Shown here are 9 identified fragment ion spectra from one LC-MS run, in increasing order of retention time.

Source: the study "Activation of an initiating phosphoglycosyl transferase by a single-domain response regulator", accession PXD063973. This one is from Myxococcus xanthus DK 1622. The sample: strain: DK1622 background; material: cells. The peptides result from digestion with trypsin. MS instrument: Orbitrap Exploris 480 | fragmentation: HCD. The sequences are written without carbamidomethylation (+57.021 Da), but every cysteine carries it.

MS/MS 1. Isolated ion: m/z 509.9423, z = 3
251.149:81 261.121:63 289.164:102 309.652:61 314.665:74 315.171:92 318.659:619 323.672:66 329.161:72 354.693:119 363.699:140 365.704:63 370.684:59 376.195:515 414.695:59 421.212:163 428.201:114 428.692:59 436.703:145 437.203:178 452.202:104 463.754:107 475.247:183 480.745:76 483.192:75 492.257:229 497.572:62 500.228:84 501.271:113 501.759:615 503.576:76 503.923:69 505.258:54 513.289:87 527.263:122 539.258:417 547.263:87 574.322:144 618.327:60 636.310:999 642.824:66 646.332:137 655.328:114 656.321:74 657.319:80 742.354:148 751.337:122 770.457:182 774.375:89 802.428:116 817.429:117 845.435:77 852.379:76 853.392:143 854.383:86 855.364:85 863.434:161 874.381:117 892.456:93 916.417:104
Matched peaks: 475.247 -> y4; 574.322 -> y5 +V; 802.428 -> y7 +DL; 527.263 -> b5; 363.699 -> b7++ +KA; 421.212 -> b8++ +D; 354.693 -> b7-H2O++; 618.327 -> b12-NH3++
Shortlist: {"GTRPDKADLVAQEK": "90%"}
Elemental formula: C64H110N20O23
Precursor error: -0.1 ppm
Bond coverage: 5 of 13

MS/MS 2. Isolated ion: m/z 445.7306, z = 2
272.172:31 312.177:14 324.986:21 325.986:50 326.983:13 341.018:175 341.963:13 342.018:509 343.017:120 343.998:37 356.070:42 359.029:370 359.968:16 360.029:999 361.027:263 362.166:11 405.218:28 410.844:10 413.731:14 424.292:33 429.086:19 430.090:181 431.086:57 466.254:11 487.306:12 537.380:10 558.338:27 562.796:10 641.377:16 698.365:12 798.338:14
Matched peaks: 487.306 -> y4; 558.338 -> y5 +A; 641.377 -> y6-CH4SO; 413.731 -> p-CH4SO++
Shortlist: {"ANM(+15.99)AQAIR": "90%"}
Elemental formula: C35H63N13O12S
Precursor error: +3.0 ppm
Bond coverage: 2 of 7

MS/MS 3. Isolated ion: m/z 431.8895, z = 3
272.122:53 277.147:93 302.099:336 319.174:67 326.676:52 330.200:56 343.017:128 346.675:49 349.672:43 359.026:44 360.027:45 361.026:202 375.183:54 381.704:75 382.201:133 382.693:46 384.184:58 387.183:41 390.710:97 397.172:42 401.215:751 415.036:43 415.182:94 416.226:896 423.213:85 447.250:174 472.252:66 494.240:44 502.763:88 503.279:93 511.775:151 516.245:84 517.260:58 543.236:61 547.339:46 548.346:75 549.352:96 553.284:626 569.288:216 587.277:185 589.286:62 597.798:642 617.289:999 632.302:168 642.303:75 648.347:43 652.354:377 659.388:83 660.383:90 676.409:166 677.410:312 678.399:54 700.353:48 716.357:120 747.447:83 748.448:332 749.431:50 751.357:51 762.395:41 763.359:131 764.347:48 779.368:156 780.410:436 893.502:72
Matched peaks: 319.174 -> y3 +SGR; 416.226 -> y4 +P; 553.284 -> y5 +H; 277.147 -> y5++; 652.354 -> y6 +V; 326.676 -> y6++; 780.410 -> y7 +Q; 390.710 -> y7++; 893.502 -> y8 +I; 447.250 -> y8++; 511.775 -> y9++ +E; 569.288 -> y10++ +D; 597.798 -> y11++ +G; 272.122 -> b3 +VGD; 642.303 -> b6 +EIQ; 762.395 -> y7-H2O; 381.704 -> y7-H2O++; 382.201 -> y7-NH3++; 502.763 -> y9-H2O++; 589.286 -> y11-NH3++; 302.099 -> int. GDE; 415.182 -> int. GDEI
Shortlist: {"VGDEIQVHPSGR": "99%"}
Elemental formula: C54H88N18O19
Precursor error: -0.5 ppm
Bond coverage: 9 of 11

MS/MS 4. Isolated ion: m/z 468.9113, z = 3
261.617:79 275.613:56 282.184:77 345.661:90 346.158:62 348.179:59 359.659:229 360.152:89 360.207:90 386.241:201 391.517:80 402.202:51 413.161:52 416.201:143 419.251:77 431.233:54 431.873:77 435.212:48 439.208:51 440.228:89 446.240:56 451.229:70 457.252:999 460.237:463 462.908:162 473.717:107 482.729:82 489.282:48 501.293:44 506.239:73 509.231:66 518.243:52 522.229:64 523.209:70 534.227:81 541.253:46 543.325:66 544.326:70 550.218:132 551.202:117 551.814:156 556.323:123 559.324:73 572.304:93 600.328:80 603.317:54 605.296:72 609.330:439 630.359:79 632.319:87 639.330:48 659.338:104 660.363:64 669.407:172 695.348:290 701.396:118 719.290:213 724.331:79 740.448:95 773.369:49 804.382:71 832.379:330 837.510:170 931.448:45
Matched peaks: 457.252 -> y4; 556.323 -> y5 +V; 669.407 -> y6 +L; 740.448 -> y7 +A; 837.510 -> y8 +P; 419.251 -> y8++; 603.317 -> y11++ +ACH; 440.228 -> y4-NH3; 413.161 -> b4-H2O; 550.218 -> b5-H2O; 551.202 -> b5-NH3; 275.613 -> b5-H2O++; 719.290 -> b7-NH3; 359.659 -> b7-H2O++; 360.152 -> b7-NH3++; 832.379 -> b8-NH3; 416.201 -> b8-H2O++; 931.448 -> b9-NH3; 462.908 -> p-H2O+++; 282.184 -> int. PAL
Shortlist: {"QAACHPALVPGQR": "99%"}
Elemental formula: C59H97N21O17S
Precursor error: +2.0 ppm
Bond coverage: 6 of 12
Likely interfering peptide: HGFQAHGAASAHAALEAAR/4 at m/z 468.99, with 446.240 -> y4; 541.253 -> b5; 559.324 -> y5; 630.359 -> y6; 701.396 -> y7

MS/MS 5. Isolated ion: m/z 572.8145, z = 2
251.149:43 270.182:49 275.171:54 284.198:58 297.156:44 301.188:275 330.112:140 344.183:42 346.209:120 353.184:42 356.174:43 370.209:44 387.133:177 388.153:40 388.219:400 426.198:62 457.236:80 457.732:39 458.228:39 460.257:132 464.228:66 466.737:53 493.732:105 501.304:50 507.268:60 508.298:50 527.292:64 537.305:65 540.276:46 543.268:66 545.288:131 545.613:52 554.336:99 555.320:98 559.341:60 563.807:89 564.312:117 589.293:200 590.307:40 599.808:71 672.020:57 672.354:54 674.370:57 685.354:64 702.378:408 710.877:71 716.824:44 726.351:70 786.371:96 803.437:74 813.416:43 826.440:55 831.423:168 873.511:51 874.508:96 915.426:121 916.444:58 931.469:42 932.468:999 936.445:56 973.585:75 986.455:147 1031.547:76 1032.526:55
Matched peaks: 346.209 -> y3 +QAK; 460.257 -> y4 +N; 589.293 -> y5 +E; 702.378 -> y6 +L; 831.423 -> y7 +E; 932.468 -> y8 +T; 466.737 -> y8++; 1031.547 -> y9 +V; 685.354 -> y6-NH3; 813.416 -> y7-H2O; 457.732 -> y8-H2O++; 458.228 -> y8-NH3++; 507.268 -> y9-H2O++; 563.807 -> p-H2O++; 344.183 -> int. TEL; 564.312 -> p-H2O++ iso1
Shortlist: {"LVTELENQAK": "99%"}
Elemental formula: C49H85N13O18
Precursor error: +0.8 ppm
Bond coverage: 7 of 9

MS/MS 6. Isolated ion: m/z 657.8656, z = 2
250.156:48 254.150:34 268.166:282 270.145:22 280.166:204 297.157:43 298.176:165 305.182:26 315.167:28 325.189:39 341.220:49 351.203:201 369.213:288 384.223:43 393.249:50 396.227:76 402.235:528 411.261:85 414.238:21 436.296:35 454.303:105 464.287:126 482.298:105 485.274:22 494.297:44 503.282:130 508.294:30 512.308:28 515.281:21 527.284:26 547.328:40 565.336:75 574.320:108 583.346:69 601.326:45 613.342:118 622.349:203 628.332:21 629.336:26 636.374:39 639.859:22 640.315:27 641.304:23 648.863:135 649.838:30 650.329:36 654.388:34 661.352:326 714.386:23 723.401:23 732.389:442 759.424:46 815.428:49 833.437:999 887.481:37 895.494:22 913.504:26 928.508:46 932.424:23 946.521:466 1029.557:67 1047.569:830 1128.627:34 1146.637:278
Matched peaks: 305.182 -> y3 +SAK; 402.235 -> y4 +P; 503.282 -> y5 +T; 574.320 -> y6 +A; 661.352 -> y7 +S; 732.389 -> y8 +A; 833.437 -> y9 +T; 946.521 -> y10 +L; 1047.569 -> y11 +T; 1146.637 -> y12 +V; 622.349 -> y13++ +P; 268.166 -> b3 +APV; 369.213 -> b4 +T; 482.298 -> b5 +L; 583.346 -> b6 +T; 654.388 -> b7 +A; 913.504 -> b10 +SAT; 384.223 -> y4-H2O; 485.274 -> y5-H2O; 815.428 -> y9-H2O; 928.508 -> y10-H2O; 1029.557 -> y11-H2O; 515.281 -> y11-H2O++; 1128.627 -> y12-H2O; 613.342 -> y13-H2O++; 250.156 -> b3-H2O; 351.203 -> b4-H2O; 464.287 -> b5-H2O; 565.336 -> b6-H2O; 636.374 -> b7-H2O; 723.401 -> b8-H2O; 895.494 -> b10-H2O; 341.220 -> a4; 454.303 -> a5; 648.863 -> p-H2O++; 270.145 -> int. ATP; 280.166 -> int. PVT-H2O; 298.176 -> int. PVT; 411.261 -> int. PVTL; 512.308 -> int. PVTLT
Shortlist: {"APVTLTASATPSAK": "99%"}
Elemental formula: C57H99N15O20
Precursor error: -1.8 ppm
Bond coverage: 11 of 13

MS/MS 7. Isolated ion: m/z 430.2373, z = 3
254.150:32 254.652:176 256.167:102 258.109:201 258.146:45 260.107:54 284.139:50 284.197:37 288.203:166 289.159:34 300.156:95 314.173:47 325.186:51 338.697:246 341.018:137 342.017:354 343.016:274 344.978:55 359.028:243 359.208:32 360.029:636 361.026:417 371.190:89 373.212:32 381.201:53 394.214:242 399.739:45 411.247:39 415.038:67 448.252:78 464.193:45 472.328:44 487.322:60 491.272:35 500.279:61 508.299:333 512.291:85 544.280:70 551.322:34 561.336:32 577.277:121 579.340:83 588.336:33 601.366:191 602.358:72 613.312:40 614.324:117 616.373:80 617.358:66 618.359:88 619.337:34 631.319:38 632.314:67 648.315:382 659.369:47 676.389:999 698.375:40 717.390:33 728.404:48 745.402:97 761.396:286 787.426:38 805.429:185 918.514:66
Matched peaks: 411.247 -> y3 +HVR; 508.299 -> y4 +P; 254.652 -> y4++; 579.340 -> y5 +A; 676.389 -> y6 +P; 338.697 -> y6++; 805.429 -> y7 +E; 918.514 -> y8 +L; 300.156 -> b3 +LDA; 371.190 -> b4 +A; 613.312 -> b6 +LE; 394.214 -> y3-NH3; 491.272 -> y4-NH3; 659.369 -> y6-NH3; 787.426 -> y7-H2O; 256.167 -> int. AAL; 258.109 -> int. DAA; 314.173 -> int. ALE
Shortlist: {"LDAALEPAPHVR": "99%"}
Elemental formula: C57H93N17O17
Precursor error: -2.7 ppm
Bond coverage: 7 of 11

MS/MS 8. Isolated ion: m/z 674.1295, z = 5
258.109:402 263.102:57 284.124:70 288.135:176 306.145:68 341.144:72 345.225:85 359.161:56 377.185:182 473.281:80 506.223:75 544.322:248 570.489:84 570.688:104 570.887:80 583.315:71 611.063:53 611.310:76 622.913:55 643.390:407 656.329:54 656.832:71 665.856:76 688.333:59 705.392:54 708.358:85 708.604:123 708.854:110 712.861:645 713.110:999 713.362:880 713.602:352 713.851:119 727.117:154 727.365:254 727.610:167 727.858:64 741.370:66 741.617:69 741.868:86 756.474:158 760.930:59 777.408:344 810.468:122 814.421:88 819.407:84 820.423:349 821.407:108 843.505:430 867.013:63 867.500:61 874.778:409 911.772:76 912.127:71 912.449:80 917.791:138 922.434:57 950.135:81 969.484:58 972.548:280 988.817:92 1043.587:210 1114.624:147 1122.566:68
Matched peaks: 760.930 -> y13++; 810.468 -> y14++ +V; 867.013 -> y15++ +L; 777.408 -> y20+++; 820.423 -> y21+++ +E; 874.778 -> y22+++ +Y; 917.791 -> y23+++ +E; 950.135 -> y24+++ +P; 258.109 -> b3 +AAD
Shortlist: {"AADFGGPEYEGCNEHLVLTRPELVESIHAR": "90%"}
Elemental formula: C146H224N42O48S
Precursor error: +0.4 ppm
Bond coverage: 9 of 29
Likely interfering peptide: FSAAESIVAQGIR/2 at m/z 674.87, with 306.145 -> b3; 345.225 -> y3; 377.185 -> b4; 473.281 -> y4; 506.223 -> b5; 544.322 -> y5; 643.390 -> y6; 756.474 -> y7; 843.505 -> y8; 972.548 -> y9; 1043.587 -> y10; 1114.624 -> y11

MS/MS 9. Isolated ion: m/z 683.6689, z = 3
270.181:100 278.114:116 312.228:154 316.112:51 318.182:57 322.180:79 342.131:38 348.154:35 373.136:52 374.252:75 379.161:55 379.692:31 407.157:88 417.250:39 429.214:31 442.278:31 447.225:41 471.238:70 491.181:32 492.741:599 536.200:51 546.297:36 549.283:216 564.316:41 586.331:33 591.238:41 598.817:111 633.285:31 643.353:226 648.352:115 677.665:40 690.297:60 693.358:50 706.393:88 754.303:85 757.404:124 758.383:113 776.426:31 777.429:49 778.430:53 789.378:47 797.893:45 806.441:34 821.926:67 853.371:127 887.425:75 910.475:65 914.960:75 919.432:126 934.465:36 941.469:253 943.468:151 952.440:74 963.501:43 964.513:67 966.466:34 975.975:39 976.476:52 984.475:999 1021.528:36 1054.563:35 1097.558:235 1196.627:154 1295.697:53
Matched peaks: 374.252 -> y3 +KAR; 586.331 -> y5 +PD; 643.353 -> y6 +G; 322.180 -> y6++; 758.383 -> y7 +D; 379.692 -> y7++; 887.425 -> y8 +E; 984.475 -> y9 +P; 492.741 -> y9++; 1097.558 -> y10 +L; 549.283 -> y10++; 1196.627 -> y11 +V; 598.817 -> y11++; 1295.697 -> y12 +V; 648.352 -> y12++; 757.404 -> y14++ +FA; 821.926 -> y15++ +E; 914.960 -> y17++ +GE; 943.468 -> y18++ +G; 278.114 -> b3 +YGG; 407.157 -> b4 +E; 536.200 -> b5 +E; 754.303 -> b7 +FA; 853.371 -> b8 +V; 952.440 -> b9 +V; 966.466 -> y9-H2O; 934.465 -> y18-H2O++; 379.161 -> a4; 677.665 -> p-H2O+++; 270.181 -> int. AVV; 312.228 -> int. VVL; 316.112 -> int. GEE; 318.182 -> int. FAV; 342.131 -> int. PED; 348.154 -> int. EFA; 373.136 -> int. GGEE; 417.250 -> int. FAVV; 447.225 -> int. EFAV
Shortlist: {"YGGEEFAVVLPEDGPDKAR": "99%"}
Elemental formula: C91H137N23O31
Precursor error: -0.1 ppm
Bond coverage: 14 of 18